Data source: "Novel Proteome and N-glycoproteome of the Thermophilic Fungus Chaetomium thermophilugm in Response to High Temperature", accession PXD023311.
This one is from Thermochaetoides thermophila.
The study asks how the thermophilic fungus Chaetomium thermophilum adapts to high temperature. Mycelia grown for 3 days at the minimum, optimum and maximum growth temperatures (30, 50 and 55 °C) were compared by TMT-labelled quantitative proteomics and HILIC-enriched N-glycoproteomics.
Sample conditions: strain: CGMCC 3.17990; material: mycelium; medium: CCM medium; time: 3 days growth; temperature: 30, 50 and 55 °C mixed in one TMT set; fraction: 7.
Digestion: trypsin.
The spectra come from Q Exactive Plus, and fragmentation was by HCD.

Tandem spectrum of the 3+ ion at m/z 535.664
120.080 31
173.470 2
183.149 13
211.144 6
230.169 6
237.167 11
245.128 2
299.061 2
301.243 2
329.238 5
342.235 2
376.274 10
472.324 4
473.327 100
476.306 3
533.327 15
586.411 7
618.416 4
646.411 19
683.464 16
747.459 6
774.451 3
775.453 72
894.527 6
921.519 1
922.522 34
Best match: [TMT6plex]-VFGIEFPLPK[TMT6plex]
Probability correct: 0.99
Mods: a TMT 6/10/11-plex tag on the N-terminus and a TMT 6/10/11-plex tag on K10 | Calculated mass: 1603.9743 Da | Explained intensity: 96% | Bond coverage: 9 of 9 | Protein's organism: Chaetomium thermophilum | Neutral mass: 1603.970 Da
Assigned peaks:
120.08  F immonium
183.15  internal-PL-CO
211.14  internal-PL
230.17  cleaved tag
237.17  y2 2+
245.13  internal-FP
301.24  a1
329.24  b1
342.24  y4 2+
376.27  y1
473.33  y2
476.31  b2
533.33  b3
586.41  y3
618.42  a4
646.41  b4
683.46  y4
747.46  a5
775.45  b5
894.53  a6
922.52  b6